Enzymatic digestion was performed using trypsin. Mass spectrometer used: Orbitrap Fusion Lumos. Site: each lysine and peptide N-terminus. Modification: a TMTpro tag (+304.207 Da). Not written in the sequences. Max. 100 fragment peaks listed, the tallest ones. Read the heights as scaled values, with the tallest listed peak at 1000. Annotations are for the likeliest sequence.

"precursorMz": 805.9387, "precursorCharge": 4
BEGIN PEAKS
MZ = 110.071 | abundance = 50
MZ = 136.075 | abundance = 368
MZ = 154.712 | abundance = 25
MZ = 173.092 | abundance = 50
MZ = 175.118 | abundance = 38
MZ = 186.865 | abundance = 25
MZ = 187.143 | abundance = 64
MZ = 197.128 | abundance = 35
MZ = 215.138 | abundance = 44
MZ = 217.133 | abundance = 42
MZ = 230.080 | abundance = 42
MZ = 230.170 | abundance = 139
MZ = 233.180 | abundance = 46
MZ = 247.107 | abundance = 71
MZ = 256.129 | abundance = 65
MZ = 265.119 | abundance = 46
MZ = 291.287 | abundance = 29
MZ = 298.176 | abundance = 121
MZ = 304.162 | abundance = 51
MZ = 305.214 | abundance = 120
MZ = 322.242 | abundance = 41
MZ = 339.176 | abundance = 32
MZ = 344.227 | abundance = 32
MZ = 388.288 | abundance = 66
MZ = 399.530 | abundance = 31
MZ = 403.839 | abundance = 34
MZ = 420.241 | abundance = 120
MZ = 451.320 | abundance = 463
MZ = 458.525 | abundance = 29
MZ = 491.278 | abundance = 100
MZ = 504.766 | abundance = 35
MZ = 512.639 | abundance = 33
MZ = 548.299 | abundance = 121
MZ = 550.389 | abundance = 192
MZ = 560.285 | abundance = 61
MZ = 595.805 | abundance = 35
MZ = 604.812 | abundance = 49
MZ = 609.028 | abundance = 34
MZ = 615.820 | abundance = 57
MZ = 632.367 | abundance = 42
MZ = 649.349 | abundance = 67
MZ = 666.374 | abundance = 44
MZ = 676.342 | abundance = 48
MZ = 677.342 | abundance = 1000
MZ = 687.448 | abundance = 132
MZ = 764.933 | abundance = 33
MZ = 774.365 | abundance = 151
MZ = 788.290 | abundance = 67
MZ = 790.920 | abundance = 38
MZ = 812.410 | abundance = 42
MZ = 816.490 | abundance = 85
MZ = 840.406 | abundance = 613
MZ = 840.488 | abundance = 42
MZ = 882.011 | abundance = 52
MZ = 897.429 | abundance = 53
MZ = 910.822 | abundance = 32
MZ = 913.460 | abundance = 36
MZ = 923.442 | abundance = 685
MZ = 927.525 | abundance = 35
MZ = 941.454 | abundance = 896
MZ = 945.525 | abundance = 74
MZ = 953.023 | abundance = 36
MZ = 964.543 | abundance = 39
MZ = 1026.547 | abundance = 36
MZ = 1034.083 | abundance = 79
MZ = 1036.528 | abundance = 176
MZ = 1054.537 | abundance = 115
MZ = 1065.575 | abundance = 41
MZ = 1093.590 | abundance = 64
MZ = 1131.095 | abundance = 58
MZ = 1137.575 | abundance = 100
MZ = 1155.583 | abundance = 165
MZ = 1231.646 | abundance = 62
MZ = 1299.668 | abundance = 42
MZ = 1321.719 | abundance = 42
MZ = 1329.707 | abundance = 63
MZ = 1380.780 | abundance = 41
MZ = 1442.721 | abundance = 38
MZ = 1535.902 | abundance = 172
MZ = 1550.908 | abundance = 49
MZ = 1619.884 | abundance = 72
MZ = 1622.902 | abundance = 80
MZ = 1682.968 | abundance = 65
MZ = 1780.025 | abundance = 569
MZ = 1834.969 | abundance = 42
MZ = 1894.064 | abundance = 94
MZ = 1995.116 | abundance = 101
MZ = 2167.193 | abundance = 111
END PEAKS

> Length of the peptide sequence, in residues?
Peptide length = 21 residues.

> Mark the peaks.
110.071 is immonium H | 136.075 is immonium Y | 173.092 is int. TA | 187.143 is int. TI-28 | 197.128 is int. TI-18 | 215.138 is int. TI | 247.107 is int. YT-18 | 265.119 is int. YT | 305.214 is tag ion | 344.227 is y3^2 | 420.241 is b1 | 451.320 is y1 | 491.278 is b2 | 512.639 is y8^3 | 548.299 is b3 | 550.389 is y2 | 649.349 is a4 | 677.342 is b4 | 687.448 is y3 | 812.410 is a5 | 816.490 is y4 | 840.406 is b5 | 910.822 is y19^3 | 913.460 is a6 | 923.442 is b6-18 | 927.525 is y5-18 | 941.454 is b6 | 945.525 is y5 | 964.543 is int. PFGTKE | 1026.547 is a7 | 1036.528 is b7-18 | 1054.537 is b7 | 1137.575 is b8-18 | 1155.583 is b8 | 1535.902 is y8 | 1682.968 is y9 | 1780.025 is y10 | 1894.064 is y11 | 1995.116 is y12 | 2167.193 is y14

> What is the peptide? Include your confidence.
{"DAGEYTITATNPFGTKEEHVK": "secure, 99%"}

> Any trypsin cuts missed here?
Cleavage did not occur after K16; the total is 1.

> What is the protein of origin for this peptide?
Titin (Ttn, A2ASS6), residues 22235 to 22255.

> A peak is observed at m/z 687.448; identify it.
m/z: 687.448 | Ion: y3 | Description: the last 3 residues (HVK), charge 1+

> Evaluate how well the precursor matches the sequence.
The theoretical value, m/z 805.9381, yields a relative error of +0.7 ppm.